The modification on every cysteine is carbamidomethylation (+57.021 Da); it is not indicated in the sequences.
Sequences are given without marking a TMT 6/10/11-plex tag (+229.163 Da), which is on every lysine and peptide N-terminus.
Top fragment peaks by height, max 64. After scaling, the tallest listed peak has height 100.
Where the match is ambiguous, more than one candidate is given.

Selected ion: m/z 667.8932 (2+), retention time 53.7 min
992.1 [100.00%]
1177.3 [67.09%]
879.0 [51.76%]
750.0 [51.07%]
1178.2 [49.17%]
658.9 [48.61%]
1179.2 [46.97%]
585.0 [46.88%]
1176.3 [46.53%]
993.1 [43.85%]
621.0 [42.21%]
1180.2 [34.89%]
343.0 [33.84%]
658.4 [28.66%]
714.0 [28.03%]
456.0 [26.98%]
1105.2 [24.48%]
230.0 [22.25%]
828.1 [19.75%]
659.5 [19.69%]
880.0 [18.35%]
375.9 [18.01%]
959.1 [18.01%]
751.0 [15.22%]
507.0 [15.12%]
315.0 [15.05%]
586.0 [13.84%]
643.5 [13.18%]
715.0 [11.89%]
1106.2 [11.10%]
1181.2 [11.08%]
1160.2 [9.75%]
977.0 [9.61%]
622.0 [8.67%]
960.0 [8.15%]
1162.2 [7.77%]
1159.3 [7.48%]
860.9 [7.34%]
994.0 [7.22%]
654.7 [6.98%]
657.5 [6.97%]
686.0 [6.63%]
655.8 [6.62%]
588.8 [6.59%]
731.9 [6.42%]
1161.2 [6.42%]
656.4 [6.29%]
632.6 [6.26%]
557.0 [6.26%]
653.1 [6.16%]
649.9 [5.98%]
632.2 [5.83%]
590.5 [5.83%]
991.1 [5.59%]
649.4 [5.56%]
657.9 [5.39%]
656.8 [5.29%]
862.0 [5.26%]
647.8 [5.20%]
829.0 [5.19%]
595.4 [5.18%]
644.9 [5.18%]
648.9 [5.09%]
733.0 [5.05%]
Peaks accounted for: a1 (315.0) | b1 (343.0) | y1 (375.9) | b2 (456.0) | y2 (507.0) | a3 (557.0) | b3 (585.0) | b3+i (586.0) | y3 (621.0) | y3+i (622.0) | precursor-H2O^2 (658.9) | a4 (686.0) | b4 (714.0) | b4+i (715.0) | y4 (750.0) | y4+i (751.0) | b5 (828.1) | b5+i (829.0) | y5 (879.0) | y5+i (880.0) | b6 (959.1) | b6+i (960.0) | y6 (992.1) | y6+i (993.1)
Ranked matches:
#1 ILEENMK - 0.98
Chemical formula: C53[13C]8H105N11[15N]2O17S
Calculated mass: 1333.7681 Da
Precursor mass error: +2.8 ppm
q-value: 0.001
Taxon: Homo sapiens
Order not fixed by the main ion series: none

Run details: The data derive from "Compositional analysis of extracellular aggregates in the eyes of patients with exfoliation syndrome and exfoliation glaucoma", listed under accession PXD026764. The sample under study is from Homo sapiens. Sample details: material: lens capsule; fraction: 23% acetonitrile elution step. The enzyme used for digestion was trypsin. The spectra come from Orbitrap Fusion, and fragmentation was by CID. Fragment masses are of low resolution, good to about 0.5 m/z.